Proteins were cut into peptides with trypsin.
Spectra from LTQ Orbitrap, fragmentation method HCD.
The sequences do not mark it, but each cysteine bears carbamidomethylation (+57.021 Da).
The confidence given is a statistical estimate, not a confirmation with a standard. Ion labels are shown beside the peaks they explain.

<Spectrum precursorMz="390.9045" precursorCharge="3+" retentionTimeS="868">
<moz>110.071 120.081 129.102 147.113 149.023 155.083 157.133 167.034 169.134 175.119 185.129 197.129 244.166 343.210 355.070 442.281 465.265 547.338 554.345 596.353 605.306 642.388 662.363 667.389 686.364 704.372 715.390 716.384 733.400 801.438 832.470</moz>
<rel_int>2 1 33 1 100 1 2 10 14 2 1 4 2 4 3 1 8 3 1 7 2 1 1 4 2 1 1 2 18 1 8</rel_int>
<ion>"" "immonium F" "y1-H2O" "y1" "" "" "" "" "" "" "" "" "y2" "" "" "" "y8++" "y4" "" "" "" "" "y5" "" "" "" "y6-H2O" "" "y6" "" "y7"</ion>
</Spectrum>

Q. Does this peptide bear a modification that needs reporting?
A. No, nothing to report.

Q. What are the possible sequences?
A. LKPVADRFPK
P(correct): 99%
Probable co-eluting peptide: LAGPVPAR, 2+, precursor 390.74. Ions: 175.119 y1; 185.129 b2; 343.210 y3; 442.281 y4; 596.353 y6; 667.389 y7